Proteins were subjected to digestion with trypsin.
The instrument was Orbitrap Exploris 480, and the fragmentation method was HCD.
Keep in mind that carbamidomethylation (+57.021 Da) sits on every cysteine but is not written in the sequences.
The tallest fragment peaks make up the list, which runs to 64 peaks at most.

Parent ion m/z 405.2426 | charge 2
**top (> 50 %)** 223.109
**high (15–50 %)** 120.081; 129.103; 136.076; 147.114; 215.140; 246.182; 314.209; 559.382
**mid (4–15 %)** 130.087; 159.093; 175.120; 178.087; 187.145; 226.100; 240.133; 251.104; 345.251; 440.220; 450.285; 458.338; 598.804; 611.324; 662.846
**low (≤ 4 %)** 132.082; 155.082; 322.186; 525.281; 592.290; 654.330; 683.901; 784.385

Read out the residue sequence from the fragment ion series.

A precursor at m/z 405.2426 with charge 2+ means a neutral mass of 808.471 Da.

From a start of water plus a proton (19.018), the y ions read from the C-terminal end:
y1 147.114: +128.096 = K
y2 246.182: +99.068 = V
y3 345.251: +99.069 = V
y4 458.338: +113.087 = L/I
y5 559.382: +101.044 = T
Going from the last y ion to the whole peptide (MH+): 250.10 = a gap, perhaps S + Y

Combined: (250.10 Da)TLVVK. These steps give only the mass of each gap. Leu and Ile weigh the same, so both are written L.

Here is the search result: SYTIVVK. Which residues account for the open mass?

- SY: calculated 250.095, observed 250.10
Its calculated mass is 808.469 Da, and the precursor gives 808.471.

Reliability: confident, 99%
Identified fragments:
y_1-H2O	129.10
y_1-NH3	130.09
immonium Y	136.08
y_1	147.11
internal TI-CO	187.15
internal TI	215.14
a_2	223.11
y_2	246.18
b_2	251.10
internal TIV	314.21
y_3	345.25
y_4	458.34
y_5	559.38